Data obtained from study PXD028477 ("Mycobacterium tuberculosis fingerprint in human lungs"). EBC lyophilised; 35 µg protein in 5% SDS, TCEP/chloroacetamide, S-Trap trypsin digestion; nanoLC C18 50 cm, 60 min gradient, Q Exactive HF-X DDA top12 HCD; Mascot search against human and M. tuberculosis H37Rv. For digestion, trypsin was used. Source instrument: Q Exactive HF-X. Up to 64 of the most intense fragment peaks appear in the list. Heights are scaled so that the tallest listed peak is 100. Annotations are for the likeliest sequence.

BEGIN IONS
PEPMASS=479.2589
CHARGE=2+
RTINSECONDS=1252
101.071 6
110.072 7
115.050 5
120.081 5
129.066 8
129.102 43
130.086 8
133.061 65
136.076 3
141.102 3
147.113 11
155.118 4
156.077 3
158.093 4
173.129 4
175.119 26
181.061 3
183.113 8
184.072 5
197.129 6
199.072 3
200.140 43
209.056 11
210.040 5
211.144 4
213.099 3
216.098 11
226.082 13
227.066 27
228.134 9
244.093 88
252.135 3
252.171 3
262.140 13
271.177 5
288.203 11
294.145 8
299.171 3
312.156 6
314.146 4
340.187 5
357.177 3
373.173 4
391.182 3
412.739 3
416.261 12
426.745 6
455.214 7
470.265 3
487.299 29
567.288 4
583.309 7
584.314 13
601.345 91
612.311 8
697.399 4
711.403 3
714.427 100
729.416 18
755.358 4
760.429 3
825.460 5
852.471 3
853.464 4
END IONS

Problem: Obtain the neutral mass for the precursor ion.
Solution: From (m/z − 1.00728) × 2 we get 956.503 Da.

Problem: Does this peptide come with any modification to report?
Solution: No, nothing to report.

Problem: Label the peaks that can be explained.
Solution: y1 +R (175.12) | y2 +L (288.20) | y3 +Q (416.26) | y4 +A (487.30) | y5 +N (601.35) | y6 +I (714.43) | b2 +DQ (244.09) | b3 +I (357.18) | y1-NH3 (158.09) | y2-NH3 (271.18) | y5-NH3 (584.31) | y6-NH3 (697.40) | y7-NH3 (825.46) | b2-H2O (226.08) | b2-NH3 (227.07) | a2 (216.10) | int(IN-CO) (200.14) | int(IN) (228.13) | int(INA) (299.17) | int(NAQ) (314.15) | imm(Q) (101.07)

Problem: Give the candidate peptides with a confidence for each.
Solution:
  DQINAQLR [99%]

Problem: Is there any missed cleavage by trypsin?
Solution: There are none.

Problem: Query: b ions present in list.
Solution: b2 and b3.

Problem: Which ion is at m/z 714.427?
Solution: Ion y6 is the peak at m/z 714.427: the last 6 residues (INAQLR), charge 1+.

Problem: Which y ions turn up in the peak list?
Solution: y1, y2, y3, y4, y5 and y6.